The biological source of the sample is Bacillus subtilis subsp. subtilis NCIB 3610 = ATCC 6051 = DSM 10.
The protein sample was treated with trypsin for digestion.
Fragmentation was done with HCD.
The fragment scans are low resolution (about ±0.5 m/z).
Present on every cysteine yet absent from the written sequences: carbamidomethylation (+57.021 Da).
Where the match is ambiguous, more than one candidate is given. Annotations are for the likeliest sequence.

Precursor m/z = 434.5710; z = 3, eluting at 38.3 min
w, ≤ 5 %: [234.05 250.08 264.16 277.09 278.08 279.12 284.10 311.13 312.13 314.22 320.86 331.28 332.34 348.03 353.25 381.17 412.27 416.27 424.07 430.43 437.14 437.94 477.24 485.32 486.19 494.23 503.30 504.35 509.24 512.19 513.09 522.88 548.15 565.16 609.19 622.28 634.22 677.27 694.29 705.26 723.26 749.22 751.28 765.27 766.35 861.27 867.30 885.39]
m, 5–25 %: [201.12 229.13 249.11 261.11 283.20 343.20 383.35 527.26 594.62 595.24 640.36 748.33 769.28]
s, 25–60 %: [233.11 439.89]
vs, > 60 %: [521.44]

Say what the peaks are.
233.11 (a2) | 261.11 (b2) | 283.20 (y4²⁺) | 383.35 (y6²⁺) | 439.89 (y7²⁺) | 509.24 (a4) | 521.44 (y8²⁺) | 594.62 (y9²⁺) | 677.27 (y5-NH3) | 748.33 (y6-NH3) | 749.22 (y6-NH3 13C) | 765.27 (y6) | 766.35 (y6 13C)

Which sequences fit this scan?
{"LFYLAEAYRR": "almost certain"}

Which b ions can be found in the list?
b2.